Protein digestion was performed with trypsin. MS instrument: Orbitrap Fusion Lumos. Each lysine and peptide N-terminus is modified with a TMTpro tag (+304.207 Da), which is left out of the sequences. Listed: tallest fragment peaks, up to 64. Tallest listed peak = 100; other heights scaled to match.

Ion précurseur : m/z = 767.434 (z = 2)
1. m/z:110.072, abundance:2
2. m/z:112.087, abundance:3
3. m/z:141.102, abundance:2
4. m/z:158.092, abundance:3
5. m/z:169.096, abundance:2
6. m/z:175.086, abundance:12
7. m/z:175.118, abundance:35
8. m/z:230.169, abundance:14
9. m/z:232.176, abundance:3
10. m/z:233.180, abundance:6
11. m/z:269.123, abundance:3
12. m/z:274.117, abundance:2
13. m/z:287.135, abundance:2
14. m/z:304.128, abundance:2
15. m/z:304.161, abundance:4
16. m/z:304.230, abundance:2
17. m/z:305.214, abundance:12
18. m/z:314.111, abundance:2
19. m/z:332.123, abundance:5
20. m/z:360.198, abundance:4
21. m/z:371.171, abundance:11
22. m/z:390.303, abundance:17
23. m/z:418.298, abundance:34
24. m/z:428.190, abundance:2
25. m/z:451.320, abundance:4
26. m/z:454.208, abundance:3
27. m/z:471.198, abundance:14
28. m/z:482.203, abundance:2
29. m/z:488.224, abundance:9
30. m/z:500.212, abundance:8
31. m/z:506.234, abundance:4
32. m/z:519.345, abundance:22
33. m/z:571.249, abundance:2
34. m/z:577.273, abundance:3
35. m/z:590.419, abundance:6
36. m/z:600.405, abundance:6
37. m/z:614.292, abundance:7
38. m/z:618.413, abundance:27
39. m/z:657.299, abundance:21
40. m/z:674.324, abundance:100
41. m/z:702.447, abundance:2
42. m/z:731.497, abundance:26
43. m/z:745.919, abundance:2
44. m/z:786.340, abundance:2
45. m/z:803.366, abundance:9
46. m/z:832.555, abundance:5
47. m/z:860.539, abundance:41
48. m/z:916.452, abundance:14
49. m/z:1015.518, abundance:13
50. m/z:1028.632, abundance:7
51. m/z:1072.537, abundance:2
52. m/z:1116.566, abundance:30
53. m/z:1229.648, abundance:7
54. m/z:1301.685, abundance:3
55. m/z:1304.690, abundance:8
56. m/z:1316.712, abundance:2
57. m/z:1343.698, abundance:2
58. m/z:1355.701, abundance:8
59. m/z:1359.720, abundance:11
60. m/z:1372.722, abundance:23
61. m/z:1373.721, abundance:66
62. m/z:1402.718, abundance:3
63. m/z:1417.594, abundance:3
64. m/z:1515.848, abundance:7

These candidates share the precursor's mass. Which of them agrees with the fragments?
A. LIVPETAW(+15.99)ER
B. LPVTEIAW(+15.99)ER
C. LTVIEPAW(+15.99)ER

Final answer: C, LTVIEPAW(+15.99)ER. How many b and y ions match? 7 for A, 7 for B and 15 for C.

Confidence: fairly high
Fragment annotation: 175.118 -> y1 +R; 304.161 -> y2 +E; 506.234 -> y3 +W(+15.99); 577.273 -> y4 +A; 674.324 -> y5 +P; 803.366 -> y6 +E; 916.452 -> y7 +I; 1015.518 -> y8 +V; 1116.566 -> y9 +T; 418.298 -> b1 +L; 519.345 -> b2 +T; 618.413 -> b3 +V; 731.497 -> b4 +I; 860.539 -> b5 +E; 1028.632 -> b7 +PA; 158.092 -> y1-NH3; 287.135 -> y2-NH3; 488.224 -> y3-H2O; 657.299 -> y5-NH3; 786.340 -> y6-NH3; 600.405 -> b3-H2O; 390.303 -> a1; 590.419 -> a3; 141.102 -> int(PA-CO); 169.096 -> int(PA); 274.117 -> int(AW(+15.99)); 304.128 -> int(W(+15.99)E-CO); 314.111 -> int(W(+15.99)E-H2O); 332.123 -> int(W(+15.99)E); 371.171 -> int(PAW(+15.99)); 500.212 -> int(EPAW(+15.99)); 112.087 -> immonium R-NH3; 305.214 -> whole tag